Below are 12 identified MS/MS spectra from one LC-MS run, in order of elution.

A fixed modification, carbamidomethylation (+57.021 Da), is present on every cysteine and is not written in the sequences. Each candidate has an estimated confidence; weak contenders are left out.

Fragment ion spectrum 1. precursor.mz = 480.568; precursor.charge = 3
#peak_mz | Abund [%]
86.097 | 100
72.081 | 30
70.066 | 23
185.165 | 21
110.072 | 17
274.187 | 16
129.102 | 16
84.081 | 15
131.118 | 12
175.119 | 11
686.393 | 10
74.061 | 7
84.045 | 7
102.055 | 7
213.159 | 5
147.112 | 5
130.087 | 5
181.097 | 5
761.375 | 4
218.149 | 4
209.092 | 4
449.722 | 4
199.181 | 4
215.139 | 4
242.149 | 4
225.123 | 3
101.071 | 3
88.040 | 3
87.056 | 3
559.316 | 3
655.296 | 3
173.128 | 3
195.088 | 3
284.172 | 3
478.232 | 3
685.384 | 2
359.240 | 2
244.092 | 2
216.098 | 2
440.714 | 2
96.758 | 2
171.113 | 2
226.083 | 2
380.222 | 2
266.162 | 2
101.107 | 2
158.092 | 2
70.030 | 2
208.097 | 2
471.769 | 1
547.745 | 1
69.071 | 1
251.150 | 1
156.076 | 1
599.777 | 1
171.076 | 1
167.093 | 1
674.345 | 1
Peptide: LQNEGHSDAEAIR - 99%
Share of listed intensity explained: 45% | Protein match: SH3 domain-containing protein (TRIADDRAFT_59818, B3S6I6)
Peak identities:
Imm-E-H2O: 84.045
Imm-L/I: 86.097
Imm-N: 87.056
Imm-D: 88.040
Imm-Q: 101.071
Imm-E: 102.055
Imm-H: 110.072
y1-NH3: 158.092
y1: 175.119
b2-NH3: 225.123
b2: 242.149
y3: 359.240
y8-H2O++: 440.714
y8++: 449.722
y9++: 478.232
y5: 559.316
y11++: 599.777
y12-NH3++: 655.296
y6: 674.345
y7: 761.375

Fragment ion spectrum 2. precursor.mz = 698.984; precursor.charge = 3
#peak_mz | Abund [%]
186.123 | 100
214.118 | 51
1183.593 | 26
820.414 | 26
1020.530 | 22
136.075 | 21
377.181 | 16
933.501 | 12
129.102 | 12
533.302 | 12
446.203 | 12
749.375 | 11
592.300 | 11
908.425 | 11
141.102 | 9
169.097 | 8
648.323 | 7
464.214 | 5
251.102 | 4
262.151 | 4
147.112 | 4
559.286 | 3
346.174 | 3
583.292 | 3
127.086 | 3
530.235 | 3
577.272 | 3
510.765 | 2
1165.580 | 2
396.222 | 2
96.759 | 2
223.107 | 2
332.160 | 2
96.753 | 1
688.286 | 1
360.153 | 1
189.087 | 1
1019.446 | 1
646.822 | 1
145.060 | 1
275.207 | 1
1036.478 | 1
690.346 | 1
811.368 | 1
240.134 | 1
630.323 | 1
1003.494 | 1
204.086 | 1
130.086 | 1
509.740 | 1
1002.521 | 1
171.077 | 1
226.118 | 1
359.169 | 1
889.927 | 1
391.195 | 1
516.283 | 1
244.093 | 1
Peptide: SGDGKQDQKDQPYAWESR - 90%
Share of listed intensity explained: 16% | Protein match: Staphylococcal nuclease domain-containing protein 1 (TRIADDRAFT_49990, B3RRQ5)
Peak identities:
Imm-Y: 136.075
b2: 145.060
b5++: 223.107
y2: 262.151
y3: 391.195
y7-NH3++: 446.203
b9-NH3++: 464.214
y8-H2O++: 509.740
b10++: 530.235
y4: 577.272
b7: 688.286
y6: 811.368
y14++: 889.927
y7: 908.425
y8-NH3: 1019.446
y8: 1036.478
Likely also present: NVYSIATDGSNKK/2 at m/z 698.86, with y1 147.112, b2 214.118, y2 275.207, b3 377.181, y5 533.302, y7 749.375, y8 820.414, y9 933.501, y10 1020.530, y11 1183.593

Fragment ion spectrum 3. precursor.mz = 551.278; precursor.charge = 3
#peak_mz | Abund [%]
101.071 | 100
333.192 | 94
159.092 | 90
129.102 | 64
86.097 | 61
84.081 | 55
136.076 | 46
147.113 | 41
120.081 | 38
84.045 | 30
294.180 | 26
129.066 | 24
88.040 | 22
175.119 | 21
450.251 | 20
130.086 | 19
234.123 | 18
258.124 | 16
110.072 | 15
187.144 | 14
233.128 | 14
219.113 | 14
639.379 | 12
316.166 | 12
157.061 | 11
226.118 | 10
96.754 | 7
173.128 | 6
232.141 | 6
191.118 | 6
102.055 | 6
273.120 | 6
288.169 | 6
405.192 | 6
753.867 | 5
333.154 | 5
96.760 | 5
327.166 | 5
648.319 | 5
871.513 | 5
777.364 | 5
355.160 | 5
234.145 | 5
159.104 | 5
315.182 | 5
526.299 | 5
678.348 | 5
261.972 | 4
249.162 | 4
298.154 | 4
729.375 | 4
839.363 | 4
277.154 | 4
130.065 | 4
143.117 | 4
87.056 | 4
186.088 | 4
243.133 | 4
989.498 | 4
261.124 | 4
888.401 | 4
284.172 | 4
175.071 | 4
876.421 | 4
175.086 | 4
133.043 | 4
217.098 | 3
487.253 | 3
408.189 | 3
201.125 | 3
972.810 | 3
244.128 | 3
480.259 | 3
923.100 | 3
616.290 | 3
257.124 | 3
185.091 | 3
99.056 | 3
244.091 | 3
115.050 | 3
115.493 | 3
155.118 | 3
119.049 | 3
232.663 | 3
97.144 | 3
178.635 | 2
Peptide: GAQGSVYLVEDKEEK - 99%
Share of listed intensity explained: 46% | Protein match: Serine/threonine kinase-like domain-containing protein STKLD1 (TRIADDRAFT_63635, B3RNI9)
Peak identities:
Imm-E-H2O: 84.045
Imm-K-NH3: 84.081
Imm-L/I: 86.097
Imm-D: 88.040
a2: 101.071
Imm-E: 102.055
b2: 129.066
y1-H2O: 129.102
y1-NH3: 130.086
Imm-Y: 136.076
y1: 147.113
GSV-H2O internal: 226.118
GSV internal: 244.128
b3: 257.124
QGS internal: 273.120
y3: 405.192
y5: 648.319
y13-NH3++: 753.867
y6: 777.364
y7: 876.421
y8: 989.498

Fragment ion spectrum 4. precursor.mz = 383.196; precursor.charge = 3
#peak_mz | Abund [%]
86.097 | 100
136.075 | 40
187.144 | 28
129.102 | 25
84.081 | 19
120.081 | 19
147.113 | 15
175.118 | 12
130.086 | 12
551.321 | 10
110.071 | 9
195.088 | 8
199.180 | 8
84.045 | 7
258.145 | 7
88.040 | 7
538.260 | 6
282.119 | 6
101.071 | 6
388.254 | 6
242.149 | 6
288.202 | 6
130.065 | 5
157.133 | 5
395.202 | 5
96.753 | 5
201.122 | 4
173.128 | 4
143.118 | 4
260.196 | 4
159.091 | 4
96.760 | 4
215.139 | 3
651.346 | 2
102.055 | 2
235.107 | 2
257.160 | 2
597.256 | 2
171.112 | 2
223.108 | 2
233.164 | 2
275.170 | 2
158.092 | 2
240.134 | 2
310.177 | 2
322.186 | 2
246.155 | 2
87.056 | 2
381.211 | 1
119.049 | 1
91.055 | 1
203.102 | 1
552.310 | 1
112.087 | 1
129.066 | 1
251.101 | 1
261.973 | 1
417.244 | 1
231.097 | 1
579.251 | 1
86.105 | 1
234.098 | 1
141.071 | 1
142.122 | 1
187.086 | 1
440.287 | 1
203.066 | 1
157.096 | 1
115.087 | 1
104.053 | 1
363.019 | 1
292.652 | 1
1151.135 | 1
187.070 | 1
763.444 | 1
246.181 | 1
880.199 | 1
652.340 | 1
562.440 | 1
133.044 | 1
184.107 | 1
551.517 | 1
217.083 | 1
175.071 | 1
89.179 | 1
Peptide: HGSLSDYLQK - 99%
Share of listed intensity explained: 63% | Protein match: non-specific protein-tyrosine kinase (TRIADDRAFT_50482, B3S2E4)
Peak identities:
Imm-Q-NH3: 84.045
Imm-K-NH3: 84.081
Imm-L/I: 86.097
Imm-D: 88.040
Imm-Q: 101.071
Imm-H: 110.071
y1-H2O: 129.102
y1-NH3: 130.086
Imm-Y: 136.075
y1: 147.113
SL-CO internal: 173.128
SD-CO internal: 175.071
b2: 195.088
SL internal: 201.122
SD internal: 203.066
LQ internal: 242.149
y2-H2O: 257.160
y2-NH3: 258.145
y2: 275.170
b3: 282.119
y3: 388.254
b4: 395.202
y4: 551.321
b6-H2O: 579.251
b6: 597.256

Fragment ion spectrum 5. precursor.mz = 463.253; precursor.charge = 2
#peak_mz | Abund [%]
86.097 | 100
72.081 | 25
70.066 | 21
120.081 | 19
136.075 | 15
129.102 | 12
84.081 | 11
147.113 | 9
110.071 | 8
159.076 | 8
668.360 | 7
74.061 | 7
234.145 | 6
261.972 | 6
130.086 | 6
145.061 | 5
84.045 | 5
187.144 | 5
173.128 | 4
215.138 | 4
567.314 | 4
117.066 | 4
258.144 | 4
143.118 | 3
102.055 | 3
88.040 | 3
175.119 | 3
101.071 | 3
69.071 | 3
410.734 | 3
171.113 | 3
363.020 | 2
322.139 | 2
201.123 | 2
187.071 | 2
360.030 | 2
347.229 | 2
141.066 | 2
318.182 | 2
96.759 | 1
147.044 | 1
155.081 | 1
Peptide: SGLTGYISK - 99%
Share of listed intensity explained: 67% | Protein match: Eukaryotic translation initiation factor 3 subunit M (TRIADDRAFT_63476, B3RK58)
Peak identities:
Imm-T: 74.061
Imm-K-NH3: 84.081
Imm-L/I: 86.097
a2: 117.066
y1-H2O: 129.102
y1-NH3: 130.086
Imm-Y: 136.075
TG-H2O internal: 141.066
GL-CO internal: 143.118
b2: 145.061
y1: 147.113
TG internal: 159.076
GL internal: 171.113
IS-CO internal: 173.128
LT-CO internal: 187.144
IS internal: 201.123
LT internal: 215.138
y2: 234.145
b3: 258.144
TGY internal: 322.139
y3: 347.229
y8-H2O++: 410.734
y5: 567.314
y6: 668.360

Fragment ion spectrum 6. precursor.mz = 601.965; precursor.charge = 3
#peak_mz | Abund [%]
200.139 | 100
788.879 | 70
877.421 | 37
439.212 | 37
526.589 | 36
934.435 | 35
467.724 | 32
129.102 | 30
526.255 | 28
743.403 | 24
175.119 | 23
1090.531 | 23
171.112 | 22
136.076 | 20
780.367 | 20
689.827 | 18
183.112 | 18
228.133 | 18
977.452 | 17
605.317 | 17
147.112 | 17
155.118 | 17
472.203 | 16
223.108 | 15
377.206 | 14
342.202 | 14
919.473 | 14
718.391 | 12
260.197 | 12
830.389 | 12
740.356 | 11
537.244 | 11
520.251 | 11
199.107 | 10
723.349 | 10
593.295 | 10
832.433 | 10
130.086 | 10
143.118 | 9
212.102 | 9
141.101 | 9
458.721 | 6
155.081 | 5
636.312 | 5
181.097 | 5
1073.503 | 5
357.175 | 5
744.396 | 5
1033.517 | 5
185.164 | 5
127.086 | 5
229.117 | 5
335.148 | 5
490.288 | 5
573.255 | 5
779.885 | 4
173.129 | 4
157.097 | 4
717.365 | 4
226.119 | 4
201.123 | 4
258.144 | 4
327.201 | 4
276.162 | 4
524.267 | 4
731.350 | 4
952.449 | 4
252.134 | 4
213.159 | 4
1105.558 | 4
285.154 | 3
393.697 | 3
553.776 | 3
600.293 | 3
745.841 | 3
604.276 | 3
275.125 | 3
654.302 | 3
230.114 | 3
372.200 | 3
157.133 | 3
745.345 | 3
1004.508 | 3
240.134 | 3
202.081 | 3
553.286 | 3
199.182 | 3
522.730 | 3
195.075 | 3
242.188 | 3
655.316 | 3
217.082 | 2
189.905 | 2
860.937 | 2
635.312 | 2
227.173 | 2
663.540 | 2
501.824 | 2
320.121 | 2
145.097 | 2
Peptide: NIPTASDKFSGLTHCR - 99%
Share of listed intensity explained: 38% | Protein match: Mitochondrial-processing peptidase subunit beta (TRIADDRAFT_63547, B3RIC4)
Peak identities:
y1: 175.119
a2: 200.139
b2: 228.133
SGL-H2O internal: 240.134
SGL internal: 258.144
y2: 335.148
PTAS internal: 357.175
y3: 472.203
y14+++: 526.255
y14+++ 13C: 526.589
y9++: 553.286
y4: 573.255
PTASDK internal: 600.293
y11++: 654.302
y12++: 689.827
y13-H2O++: 731.350
y13++: 740.356
y14-H2O++: 779.885
y14-NH3++: 780.367
y14++: 788.879
y7: 830.389
y8: 977.452
y9: 1105.558

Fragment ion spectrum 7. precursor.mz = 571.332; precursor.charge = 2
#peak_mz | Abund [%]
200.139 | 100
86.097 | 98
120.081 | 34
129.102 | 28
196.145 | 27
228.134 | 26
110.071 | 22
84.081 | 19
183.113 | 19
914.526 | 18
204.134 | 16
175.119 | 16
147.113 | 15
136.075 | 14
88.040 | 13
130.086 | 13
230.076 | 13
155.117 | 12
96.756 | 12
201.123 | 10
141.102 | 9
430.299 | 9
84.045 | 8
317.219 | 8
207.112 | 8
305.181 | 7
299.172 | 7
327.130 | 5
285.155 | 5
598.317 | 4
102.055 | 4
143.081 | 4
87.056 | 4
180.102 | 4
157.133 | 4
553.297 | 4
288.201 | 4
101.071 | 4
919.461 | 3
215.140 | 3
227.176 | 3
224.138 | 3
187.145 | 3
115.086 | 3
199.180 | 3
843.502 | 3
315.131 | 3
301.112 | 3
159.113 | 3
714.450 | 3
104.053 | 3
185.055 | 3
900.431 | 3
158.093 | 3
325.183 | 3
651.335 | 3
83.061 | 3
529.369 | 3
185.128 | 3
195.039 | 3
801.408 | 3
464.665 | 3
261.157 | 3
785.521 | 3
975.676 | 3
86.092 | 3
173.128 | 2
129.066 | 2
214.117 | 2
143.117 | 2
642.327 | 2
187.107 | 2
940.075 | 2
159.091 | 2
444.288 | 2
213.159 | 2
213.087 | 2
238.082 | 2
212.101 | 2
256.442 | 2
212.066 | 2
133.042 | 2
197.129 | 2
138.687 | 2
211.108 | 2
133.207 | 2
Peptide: NIAENAVLIGK - 99%
Share of listed intensity explained: 55% | Protein match: Vinculin (TRIADDRAFT_58513, B3S2X0)
Peak identities:
Imm-E-H2O: 84.045
Imm-K-NH3: 84.081
Imm-L/I: 86.097
a1: 87.056
Imm-E: 102.055
y1-H2O: 129.102
y1-NH3: 130.086
y1: 147.113
IA-CO internal: 157.133
IA internal: 185.128
y2-NH3: 187.107
LI-CO internal: 199.180
a2: 200.139
y2: 204.134
b2-NH3: 211.108
VL internal: 213.159
LI internal: 227.176
b2: 228.134
NAV internal: 285.155
b3: 299.172
AEN internal: 315.131
y3: 317.219
y4: 430.299
y5: 529.369
y7: 714.450
y8: 843.502
y9: 914.526

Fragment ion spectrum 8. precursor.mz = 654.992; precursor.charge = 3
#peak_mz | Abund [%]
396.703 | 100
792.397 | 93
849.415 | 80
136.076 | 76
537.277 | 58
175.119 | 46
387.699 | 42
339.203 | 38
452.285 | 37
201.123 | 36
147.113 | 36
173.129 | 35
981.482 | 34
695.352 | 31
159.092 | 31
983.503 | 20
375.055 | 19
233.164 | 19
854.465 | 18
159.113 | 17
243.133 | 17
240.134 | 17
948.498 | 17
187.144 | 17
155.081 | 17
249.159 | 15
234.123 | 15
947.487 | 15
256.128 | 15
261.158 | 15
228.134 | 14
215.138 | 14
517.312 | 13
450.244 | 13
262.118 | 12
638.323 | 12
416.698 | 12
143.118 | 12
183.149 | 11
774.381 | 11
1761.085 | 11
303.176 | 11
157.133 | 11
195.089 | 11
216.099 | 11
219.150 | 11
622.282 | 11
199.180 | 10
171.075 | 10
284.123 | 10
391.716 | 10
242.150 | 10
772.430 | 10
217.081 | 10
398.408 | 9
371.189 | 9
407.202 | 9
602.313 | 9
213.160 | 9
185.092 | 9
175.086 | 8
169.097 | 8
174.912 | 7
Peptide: LPAAVSSLDEMGPGTSFQR - 99%
Share of listed intensity explained: 56% | Protein match: 2-oxoglutarate dehydrogenase, mitochondrial (TRIADDRAFT_23841, B3RW26)
Peak identities:
GP internal: 155.081
PA internal: 169.097
SL-CO internal: 173.129
y1: 175.119
a2: 183.149
SL internal: 201.123
PAA internal: 240.134
AAV internal: 242.150
PGT internal: 256.128
y2: 303.176
PAAV internal: 339.203
y7-H2O++: 387.699
y7++: 396.703
y8-NH3++: 416.698
y3: 450.244
b5: 452.285
y4: 537.277
y5: 638.323
y6: 695.352
y7-H2O: 774.381
y7: 792.397
y8: 849.415
b9: 854.465
b10: 983.503

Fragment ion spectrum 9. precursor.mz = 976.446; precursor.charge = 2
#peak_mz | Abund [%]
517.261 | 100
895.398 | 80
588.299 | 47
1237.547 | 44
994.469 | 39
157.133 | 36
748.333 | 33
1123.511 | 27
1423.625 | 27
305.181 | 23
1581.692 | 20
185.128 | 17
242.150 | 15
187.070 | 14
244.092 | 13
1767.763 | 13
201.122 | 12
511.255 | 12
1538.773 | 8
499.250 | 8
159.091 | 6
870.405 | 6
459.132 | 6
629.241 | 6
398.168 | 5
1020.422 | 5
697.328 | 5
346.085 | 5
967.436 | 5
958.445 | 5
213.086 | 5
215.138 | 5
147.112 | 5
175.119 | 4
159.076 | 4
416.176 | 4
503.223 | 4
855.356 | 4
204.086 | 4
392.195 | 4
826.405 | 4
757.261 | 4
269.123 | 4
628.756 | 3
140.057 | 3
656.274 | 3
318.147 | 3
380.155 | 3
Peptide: AIGEGTWNEVFCAPDSAK - 99%
Share of listed intensity explained: 86% | Protein match: Major facilitator superfamily (MFS) profile domain-containing protein (TRIADDRAFT_64243, B3S799)
Peak identities:
y1: 147.112
a2: 157.133
GT internal: 159.076
Imm-W: 159.091
b2: 185.128
GE internal: 187.070
y2-NH3: 201.122
PD internal: 213.086
b3: 242.150
NE internal: 244.092
y3: 305.181
y5-H2O: 499.250
b6-H2O: 511.255
y5: 517.261
y6: 588.299
b7-H2O: 697.328
y7: 748.333
y8: 895.398
parent-H2O++: 967.436
y9: 994.469
y10: 1123.511
y11: 1237.547
y12: 1423.625
y14: 1581.692
y16: 1767.763

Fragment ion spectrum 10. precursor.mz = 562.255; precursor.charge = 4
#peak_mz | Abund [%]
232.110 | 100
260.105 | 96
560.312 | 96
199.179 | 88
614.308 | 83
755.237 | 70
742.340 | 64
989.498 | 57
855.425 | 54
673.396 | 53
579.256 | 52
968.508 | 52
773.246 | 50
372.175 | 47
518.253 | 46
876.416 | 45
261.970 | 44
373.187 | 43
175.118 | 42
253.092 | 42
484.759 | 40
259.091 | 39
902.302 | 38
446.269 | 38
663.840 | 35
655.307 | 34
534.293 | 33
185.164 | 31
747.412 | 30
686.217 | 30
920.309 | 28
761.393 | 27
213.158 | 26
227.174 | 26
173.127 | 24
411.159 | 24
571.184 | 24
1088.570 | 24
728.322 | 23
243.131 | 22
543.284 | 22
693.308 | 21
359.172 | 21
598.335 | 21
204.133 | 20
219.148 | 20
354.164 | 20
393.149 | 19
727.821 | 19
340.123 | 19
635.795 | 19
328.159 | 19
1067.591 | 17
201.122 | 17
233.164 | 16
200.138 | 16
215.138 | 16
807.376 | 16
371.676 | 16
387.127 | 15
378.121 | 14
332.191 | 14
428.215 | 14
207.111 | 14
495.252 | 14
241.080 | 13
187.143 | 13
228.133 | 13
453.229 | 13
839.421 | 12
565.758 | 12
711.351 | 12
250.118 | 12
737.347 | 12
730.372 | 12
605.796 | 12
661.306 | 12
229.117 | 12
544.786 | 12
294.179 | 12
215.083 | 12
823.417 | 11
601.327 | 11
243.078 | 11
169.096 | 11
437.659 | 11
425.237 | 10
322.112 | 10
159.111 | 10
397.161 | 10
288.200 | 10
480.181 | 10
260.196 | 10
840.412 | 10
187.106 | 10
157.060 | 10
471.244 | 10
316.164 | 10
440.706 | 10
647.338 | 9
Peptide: DHSACDSFVCVLLSHGEQGK - 99%
Share of listed intensity explained: 38% | Protein match: Caspase 3 (TRIADDRAFT_16140, B3S1J9)
Peak identities:
y2-NH3: 187.106
y2: 204.133
b2: 253.092
b3-H2O: 322.112
y6++: 328.159
y3: 332.191
b3: 340.123
VCV internal: 359.172
y7++: 371.676
CVL internal: 373.187
b7-H2O++: 378.121
b7++: 387.127
b4-H2O: 393.149
b4: 411.159
y8++: 428.215
y9++: 484.759
y5: 518.253
y10++: 534.293
b5: 571.184
y11-NH3++: 605.796
y11++: 614.308
y6: 655.307
y12++: 663.840
b6: 686.217
y7: 742.340
b7-H2O: 755.237
b7: 773.246
y8: 855.425
b8-H2O: 902.302
b8: 920.309
y9: 968.508

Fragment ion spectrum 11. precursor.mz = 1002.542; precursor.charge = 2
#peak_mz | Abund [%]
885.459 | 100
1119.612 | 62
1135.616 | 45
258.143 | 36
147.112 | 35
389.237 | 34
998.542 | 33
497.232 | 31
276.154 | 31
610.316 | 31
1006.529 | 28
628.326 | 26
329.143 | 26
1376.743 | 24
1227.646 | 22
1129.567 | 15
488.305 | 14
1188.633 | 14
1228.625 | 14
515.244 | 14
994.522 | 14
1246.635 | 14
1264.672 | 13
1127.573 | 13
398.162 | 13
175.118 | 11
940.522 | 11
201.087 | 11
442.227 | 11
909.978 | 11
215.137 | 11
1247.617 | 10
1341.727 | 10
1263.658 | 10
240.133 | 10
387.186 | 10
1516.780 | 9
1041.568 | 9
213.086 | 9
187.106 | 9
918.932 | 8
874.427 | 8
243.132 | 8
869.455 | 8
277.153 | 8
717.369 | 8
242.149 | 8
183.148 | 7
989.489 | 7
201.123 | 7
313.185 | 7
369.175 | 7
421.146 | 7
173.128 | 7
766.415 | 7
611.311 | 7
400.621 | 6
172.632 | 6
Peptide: SVAEQIIQHLPANDVLEK - 99%
Share of listed intensity explained: 73% | Protein match: Arginine--tRNA ligase, cytoplasmic (TRIADDRAFT_56467, B3RY80)
Peak identities:
y1: 147.112
b2: 187.106
AE internal: 201.087
LE-CO internal: 215.137
b3-H2O: 240.133
QI internal: 242.149
LE internal: 243.132
b3: 258.143
y2: 276.154
AEQ internal: 329.143
b4-H2O: 369.175
b4: 387.186
y3: 389.237
PAND internal: 398.162
AEQI internal: 442.227
y4: 488.305
b5-H2O: 497.232
b5: 515.244
b6-H2O: 610.316
b6: 628.326
y6: 717.369
b8: 869.455
y8: 885.459
b9-NH3: 989.489
y9: 998.542
b9: 1006.529
b10: 1119.612
y10: 1135.616
y11-NH3: 1246.635
y11: 1263.658
y12: 1376.743
b14: 1516.780

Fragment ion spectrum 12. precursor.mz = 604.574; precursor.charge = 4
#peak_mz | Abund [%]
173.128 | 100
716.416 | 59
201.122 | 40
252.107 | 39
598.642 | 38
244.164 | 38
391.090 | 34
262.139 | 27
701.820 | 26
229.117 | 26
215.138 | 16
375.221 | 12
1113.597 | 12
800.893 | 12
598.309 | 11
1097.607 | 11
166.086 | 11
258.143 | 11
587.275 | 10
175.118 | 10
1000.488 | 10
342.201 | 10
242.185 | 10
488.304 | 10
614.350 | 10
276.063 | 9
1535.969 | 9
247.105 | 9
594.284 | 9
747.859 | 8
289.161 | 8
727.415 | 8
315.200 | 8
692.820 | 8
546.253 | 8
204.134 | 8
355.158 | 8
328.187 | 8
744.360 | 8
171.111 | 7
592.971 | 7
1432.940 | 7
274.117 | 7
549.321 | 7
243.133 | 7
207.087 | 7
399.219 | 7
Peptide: LKIEKELQDICDDVLDLLDK - 90%
Share of listed intensity explained: 26% | Protein match: 14-3-3 domain-containing protein (TRIADDRAFT_63361, B3S468)
Peak identities:
b2: 242.185
y2: 262.139
DVL internal: 328.187
LDL internal: 342.201
y3: 375.221
CDD internal: 391.090
y4: 488.304
y10-H2O++: 594.284
y6: 716.416
b13++: 800.893
b9: 1097.607

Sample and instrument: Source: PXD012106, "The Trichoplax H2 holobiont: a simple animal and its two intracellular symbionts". Sample source (organism): Trichoplax sp. H2. Recorded for this sample: material: whole animals. Protease used: trypsin. Peptides were fragmented with HCD and the spectra were recorded on Q Exactive.